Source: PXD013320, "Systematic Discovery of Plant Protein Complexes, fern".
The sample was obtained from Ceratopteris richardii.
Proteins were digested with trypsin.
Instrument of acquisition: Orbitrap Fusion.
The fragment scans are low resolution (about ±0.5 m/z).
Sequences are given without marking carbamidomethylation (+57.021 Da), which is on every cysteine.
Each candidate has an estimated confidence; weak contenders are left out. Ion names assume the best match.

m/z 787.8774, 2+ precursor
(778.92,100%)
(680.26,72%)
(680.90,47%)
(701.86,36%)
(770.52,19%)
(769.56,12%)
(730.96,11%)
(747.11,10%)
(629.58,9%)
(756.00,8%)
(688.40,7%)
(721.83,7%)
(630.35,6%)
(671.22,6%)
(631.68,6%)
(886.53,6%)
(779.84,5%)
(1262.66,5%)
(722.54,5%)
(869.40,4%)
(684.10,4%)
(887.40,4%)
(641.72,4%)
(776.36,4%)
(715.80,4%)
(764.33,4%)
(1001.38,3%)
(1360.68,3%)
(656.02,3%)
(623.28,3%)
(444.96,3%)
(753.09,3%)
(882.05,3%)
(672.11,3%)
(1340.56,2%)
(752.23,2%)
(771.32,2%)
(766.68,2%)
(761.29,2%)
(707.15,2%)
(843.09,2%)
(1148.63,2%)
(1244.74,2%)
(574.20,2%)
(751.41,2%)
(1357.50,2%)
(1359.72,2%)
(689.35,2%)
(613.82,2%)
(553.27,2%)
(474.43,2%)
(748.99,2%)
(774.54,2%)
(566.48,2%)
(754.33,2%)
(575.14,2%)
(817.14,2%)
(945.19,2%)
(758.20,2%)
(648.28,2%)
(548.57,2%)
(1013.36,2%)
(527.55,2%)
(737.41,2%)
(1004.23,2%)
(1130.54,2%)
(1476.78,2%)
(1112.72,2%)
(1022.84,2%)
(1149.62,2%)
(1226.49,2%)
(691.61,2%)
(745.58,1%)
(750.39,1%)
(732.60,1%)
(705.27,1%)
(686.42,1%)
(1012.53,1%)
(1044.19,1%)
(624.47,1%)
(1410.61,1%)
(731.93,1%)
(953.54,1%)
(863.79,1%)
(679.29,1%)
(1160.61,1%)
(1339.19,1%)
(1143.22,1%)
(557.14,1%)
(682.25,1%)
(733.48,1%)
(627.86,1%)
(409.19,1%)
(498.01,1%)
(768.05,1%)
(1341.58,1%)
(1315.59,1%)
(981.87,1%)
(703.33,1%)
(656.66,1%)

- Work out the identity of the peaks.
  688.40: y6, 886.53: y8, 1148.63: y10, 1262.66: y11, 680.26: y12++, 730.96: y13++, 1001.38: b10, 769.56: y7-H2O, 1340.56: b13-NH3, 770.52: y7-NH3 or b8-H2O, 778.92: precursor-H2O++, 1149.62: y10 iso1

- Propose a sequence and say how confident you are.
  {"GGTPNM[Oxidation]DVVNENLAK": 0.99}

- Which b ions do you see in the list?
  b10.